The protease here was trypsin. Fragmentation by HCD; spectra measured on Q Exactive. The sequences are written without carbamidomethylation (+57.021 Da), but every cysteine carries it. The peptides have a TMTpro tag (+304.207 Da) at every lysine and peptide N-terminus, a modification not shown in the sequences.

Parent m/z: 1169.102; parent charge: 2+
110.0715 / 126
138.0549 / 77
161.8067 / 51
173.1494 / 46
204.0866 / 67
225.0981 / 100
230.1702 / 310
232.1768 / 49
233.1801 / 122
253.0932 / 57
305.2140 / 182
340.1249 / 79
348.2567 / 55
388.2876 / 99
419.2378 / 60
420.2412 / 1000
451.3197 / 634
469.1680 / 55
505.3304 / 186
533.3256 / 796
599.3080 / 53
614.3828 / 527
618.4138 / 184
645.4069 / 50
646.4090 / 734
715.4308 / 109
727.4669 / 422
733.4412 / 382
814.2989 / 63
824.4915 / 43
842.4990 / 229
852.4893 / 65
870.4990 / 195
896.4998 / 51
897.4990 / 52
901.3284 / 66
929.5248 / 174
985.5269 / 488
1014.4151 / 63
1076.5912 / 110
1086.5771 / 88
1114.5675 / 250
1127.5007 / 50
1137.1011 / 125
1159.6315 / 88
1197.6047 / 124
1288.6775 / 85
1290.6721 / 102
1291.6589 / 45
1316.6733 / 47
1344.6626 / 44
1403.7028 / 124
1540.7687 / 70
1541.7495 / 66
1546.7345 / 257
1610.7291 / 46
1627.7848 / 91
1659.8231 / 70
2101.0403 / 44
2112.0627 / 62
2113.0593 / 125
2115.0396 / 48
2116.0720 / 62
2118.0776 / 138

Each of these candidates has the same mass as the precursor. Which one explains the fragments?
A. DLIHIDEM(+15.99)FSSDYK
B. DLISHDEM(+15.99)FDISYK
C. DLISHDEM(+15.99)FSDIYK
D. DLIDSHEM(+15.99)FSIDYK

Choice C, DLISHDEM(+15.99)FSDIYK.

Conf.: 99%
Marked peaks: imm H = 110.0715; internal SH = 225.0981; internal HD = 253.0932; tag ion = 305.2140; internal SHD = 340.1249; b1 = 420.2412; y1 = 451.3197; internal SHDE = 469.1680; a2 = 505.3304; b2 = 533.3256; y2 = 614.3828; a3 = 618.4138; b3 = 646.4090; b4-H2O = 715.4308; y3 = 727.4669; b4 = 733.4412; y4 = 842.4990; b5-H2O = 852.4893; b5 = 870.4990; y5 = 929.5248; b6 = 985.5269; y6 = 1076.5912; a7 = 1086.5771; b7 = 1114.5675; parent-CH4SO²⁺ = 1137.1011; y7-CH4SO = 1159.6315; b8-CH4SO = 1197.6047; y8-CH4SO = 1288.6775; y9-CH4SO = 1403.7028; y10-CH4SO = 1540.7687; b11-CH4SO = 1546.7345; b11 = 1610.7291; y11-CH4SO = 1627.7848; b12-CH4SO = 1659.8231